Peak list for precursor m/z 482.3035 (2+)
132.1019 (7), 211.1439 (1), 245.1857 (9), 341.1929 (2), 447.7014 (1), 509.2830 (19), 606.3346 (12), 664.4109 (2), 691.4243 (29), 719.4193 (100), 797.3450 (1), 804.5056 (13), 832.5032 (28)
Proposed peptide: SPRPAPLLL
ID confidence: secure, 99%
Modifications: none
Chemical formula: C45H78N12O11
Bond coverage: 5 of 8
Source protein: Alpha-methylacyl-CoA racemase (AMACR, Q9UHK6)
What each peak is: y1 (132.1019) | int(PL) (211.1439) | y2 (245.1857) | b3 (341.1929) | b5 (509.2830) | b6 (606.3346) | a7 (691.4243) | b7 (719.4193) | a8 (804.5056) | b8 (832.5032)

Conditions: Species sampled: Homo sapiens. The study identifies influenza B virus peptides presented by HLA-B*07:02, -B*08:01 and -B*35:01, using C1R B-lymphoblastoid cells transfected with each allele, infected with influenza B or left uninfected, and profiling HLA class I immunopeptidomes. This deposit holds the uninfected C1R.B*07:02 and C1R.B*35:01 samples, each split into 9 peptide fraction pools. Sample details: strain: C1R.B*07:02; material: B-lymphoblastoid cells; genotype: transfected with HLA-B*07:02; treatment: uninfected; extract: HLA class I peptides immunopurified with W6/32 antibody; fraction: pool 3. No protease step here; the peptides were measured undigested. The peptides were measured on Q Exactive.